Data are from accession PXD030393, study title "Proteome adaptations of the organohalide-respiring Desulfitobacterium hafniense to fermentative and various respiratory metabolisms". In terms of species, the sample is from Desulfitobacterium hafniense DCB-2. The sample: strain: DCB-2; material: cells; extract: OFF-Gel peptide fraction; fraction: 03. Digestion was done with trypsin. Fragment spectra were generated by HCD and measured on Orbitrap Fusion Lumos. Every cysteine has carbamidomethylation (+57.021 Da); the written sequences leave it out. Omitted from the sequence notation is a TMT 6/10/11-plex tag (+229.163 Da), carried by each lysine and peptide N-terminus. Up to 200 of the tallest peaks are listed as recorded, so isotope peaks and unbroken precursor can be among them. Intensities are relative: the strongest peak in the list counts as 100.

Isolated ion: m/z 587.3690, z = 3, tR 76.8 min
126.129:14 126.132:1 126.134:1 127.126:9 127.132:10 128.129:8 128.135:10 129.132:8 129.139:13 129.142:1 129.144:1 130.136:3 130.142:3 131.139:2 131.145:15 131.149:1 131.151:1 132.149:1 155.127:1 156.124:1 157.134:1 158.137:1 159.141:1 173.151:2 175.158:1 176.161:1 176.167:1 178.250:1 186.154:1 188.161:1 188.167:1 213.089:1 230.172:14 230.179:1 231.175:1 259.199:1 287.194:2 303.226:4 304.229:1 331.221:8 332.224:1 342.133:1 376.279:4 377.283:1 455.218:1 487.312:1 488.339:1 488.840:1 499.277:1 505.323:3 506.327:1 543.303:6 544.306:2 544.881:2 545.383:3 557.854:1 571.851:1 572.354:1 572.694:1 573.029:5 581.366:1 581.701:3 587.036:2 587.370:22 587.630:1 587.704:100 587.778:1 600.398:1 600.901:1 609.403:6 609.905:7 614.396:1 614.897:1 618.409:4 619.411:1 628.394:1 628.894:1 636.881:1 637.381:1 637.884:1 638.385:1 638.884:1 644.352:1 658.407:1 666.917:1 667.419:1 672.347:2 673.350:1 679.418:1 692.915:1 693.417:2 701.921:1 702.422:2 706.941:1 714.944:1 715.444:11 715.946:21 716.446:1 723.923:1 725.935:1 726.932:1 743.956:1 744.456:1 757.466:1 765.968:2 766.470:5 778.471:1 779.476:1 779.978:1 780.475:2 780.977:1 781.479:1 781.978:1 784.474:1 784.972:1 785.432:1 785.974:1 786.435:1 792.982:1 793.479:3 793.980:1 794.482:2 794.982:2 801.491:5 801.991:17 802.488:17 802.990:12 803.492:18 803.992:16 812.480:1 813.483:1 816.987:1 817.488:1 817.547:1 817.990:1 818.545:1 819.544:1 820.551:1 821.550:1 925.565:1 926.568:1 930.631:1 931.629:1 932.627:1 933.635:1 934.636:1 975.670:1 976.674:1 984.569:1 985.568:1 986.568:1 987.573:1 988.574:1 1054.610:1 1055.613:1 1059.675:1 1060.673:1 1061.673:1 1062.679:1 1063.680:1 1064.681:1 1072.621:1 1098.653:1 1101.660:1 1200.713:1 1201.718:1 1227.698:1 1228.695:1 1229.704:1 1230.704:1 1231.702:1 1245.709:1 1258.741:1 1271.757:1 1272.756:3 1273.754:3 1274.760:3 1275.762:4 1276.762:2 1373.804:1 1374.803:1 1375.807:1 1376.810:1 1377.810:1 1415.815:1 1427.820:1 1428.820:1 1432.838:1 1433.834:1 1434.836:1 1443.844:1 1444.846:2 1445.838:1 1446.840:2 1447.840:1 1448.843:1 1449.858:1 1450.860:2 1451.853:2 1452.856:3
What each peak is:
126.129 reporter ion
126.132 reporter ion
126.134 reporter ion
127.126 reporter ion
127.132 reporter ion
128.129 reporter ion
128.135 reporter ion
129.132 reporter ion
129.139 reporter ion
129.142 reporter ion
129.144 reporter ion
130.136 reporter ion
130.142 reporter ion
131.139 reporter ion
131.145 reporter ion
131.149 reporter ion
131.151 reporter ion
132.149 reporter ion M+1
230.172 cleaved tag
231.175 cleaved tag M+1
303.226 a1+
304.229 a1+ M+1
331.221 b1+
332.224 b1+ M+1
342.133 internal PDE
376.279 y1+
377.283 y1+ M+1
455.218 internal PDEI
487.312 y2-H2O+
488.339 y4++
488.840 y4++ M+1
505.323 y2+
506.327 y2+ M+1
543.303 b3+
544.306 b3+ M+1
544.881 y5++
545.383 y5++ M+1
571.851 b6++
572.354 b6++ M+1
581.366 p-H2O+++
587.370 p+++
600.398 y3-H2O+
609.403 y6++
609.905 y6++ M+1
618.409 y3+
619.411 y3+ M+1
628.394 b7++
628.894 b7++ M+1
644.352 a4+
658.407 y7-NH3++
666.917 y7++
672.347 b4+
673.350 b4+ M+1
692.915 b8++
693.417 b8++ M+1
715.444 y8++
785.432 b5+
786.435 b5+ M+1
812.480 internal PDEIK
813.483 internal PDEIK M+1
925.565 internal PDEIKL
926.568 internal PDEIKL M+1
975.670 y4+
976.674 y4+ M+1
Candidate peptides:
1) TPDEIKLEK [high]
Formula: C71[13C]12H141N14[15N]3O23; Theoretical neutral mass: 1759.0700 Da; Mass error: +8.6 ppm; Explained intensity: 40%; Backbone bonds with an ion: 8 of 8; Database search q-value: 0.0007; Neutral mass: 1759.085 Da